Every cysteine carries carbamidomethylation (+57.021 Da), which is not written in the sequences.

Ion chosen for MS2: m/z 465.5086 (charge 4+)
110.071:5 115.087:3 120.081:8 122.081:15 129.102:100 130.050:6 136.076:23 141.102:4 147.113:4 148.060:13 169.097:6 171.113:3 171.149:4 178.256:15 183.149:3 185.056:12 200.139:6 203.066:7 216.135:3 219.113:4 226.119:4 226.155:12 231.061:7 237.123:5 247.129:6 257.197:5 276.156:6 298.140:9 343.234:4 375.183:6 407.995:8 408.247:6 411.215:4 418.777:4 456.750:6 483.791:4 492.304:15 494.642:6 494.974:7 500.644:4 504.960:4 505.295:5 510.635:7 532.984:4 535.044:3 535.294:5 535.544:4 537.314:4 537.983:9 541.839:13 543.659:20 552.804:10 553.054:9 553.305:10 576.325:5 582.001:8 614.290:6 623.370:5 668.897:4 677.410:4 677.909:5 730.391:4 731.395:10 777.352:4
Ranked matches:
* DDVRQYVVRKPLNKE [high]
Elemental formula: C81H135N25O25
Share of listed intensity explained: 29%
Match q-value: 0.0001
From protein: Small ribosomal subunit protein eS6 (RPS6, P62753)
Position in protein: 151-165
Taxon: Homo sapiens
Observed mass: 1858.005 Da
Residues the ladder does not order: R4-Q5, V8-N13
What each peak is: 136.076 Imm-Y, 543.659 y13+++, 492.304 y8++, 148.060 y1, 541.839 y9++, 582.001 y14+++, 407.995 y13++++, 510.635 y12+++, 203.066 a2, 231.061 b2, 614.290 b5, 130.050 y1-H2O, 408.247 y13++++ M+1, 276.156 y2, 623.370 y10++, 777.352 b6, 483.791 y8-NH3++

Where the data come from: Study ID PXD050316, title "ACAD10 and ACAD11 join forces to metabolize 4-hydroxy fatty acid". Sample source (organism): Homo sapiens. Conditions of this sample: material: cell lysate affinity pull-down; extract: anti-HA pull-down. Protease: Glu-C. MS/MS on Orbitrap Fusion Lumos, fragmentation by HCD.